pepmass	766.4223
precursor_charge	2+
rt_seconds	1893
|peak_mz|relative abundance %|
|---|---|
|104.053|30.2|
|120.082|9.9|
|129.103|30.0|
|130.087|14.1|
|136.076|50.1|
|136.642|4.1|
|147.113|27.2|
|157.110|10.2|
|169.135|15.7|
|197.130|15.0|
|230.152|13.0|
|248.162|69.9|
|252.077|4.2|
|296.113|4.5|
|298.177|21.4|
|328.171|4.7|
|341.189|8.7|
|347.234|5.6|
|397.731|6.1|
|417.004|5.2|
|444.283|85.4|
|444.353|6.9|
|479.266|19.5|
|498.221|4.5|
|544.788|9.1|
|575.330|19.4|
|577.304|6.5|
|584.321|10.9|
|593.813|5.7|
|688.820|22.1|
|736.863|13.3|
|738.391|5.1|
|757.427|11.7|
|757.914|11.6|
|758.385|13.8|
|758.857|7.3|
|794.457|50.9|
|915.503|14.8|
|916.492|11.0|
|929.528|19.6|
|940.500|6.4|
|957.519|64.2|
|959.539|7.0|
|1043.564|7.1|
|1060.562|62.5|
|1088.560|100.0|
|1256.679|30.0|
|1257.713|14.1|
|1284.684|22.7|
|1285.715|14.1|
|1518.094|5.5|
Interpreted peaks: 104.053 imm M; 129.103 y1-H2O; 130.087 y1-NH3; 136.076 imm Y; 147.113 y1; 169.135 internal-PV-CO; 197.130 internal-PV; 230.152 y2-H2O; 248.162 y2; 298.177 internal-SPL; 328.171 internal-MPV; 341.189 b7^2+; 347.234 y3; 397.731 b8^2+; 444.283 y4; 479.266 b9^2+; 544.788 b10^2+; 575.330 y5; 584.321 b6; 738.391 y6; 757.914 precursor-NH3^2+; 794.457 b8; 929.528 a9; 940.500 b9-NH3; 957.519 b9; 1060.562 a10; 1088.560 b10; 1284.684 b12
Shortlist:
#1 RPATASPLYMPVTK [very strong]
Modifications: none; Formula: C69H114N18O19S; Theoretical neutral mass: 1530.8228 Da; Intensity explained: 77%; Backbone bonds with an ion: 8 of 13; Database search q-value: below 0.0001; Protein match: Large ribosomal subunit protein uL1m (MRPL1, Q04599); Location: 66-79; Species: Saccharomyces cerevisiae

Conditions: Material from Saccharomyces cerevisiae was analysed. The sample: material: mitochondria; genotype: wild type; method: Orbitrap Exploris 480, DDA positive mode. The peptides result from digestion with trypsin. Peptide fragmentation: HCD.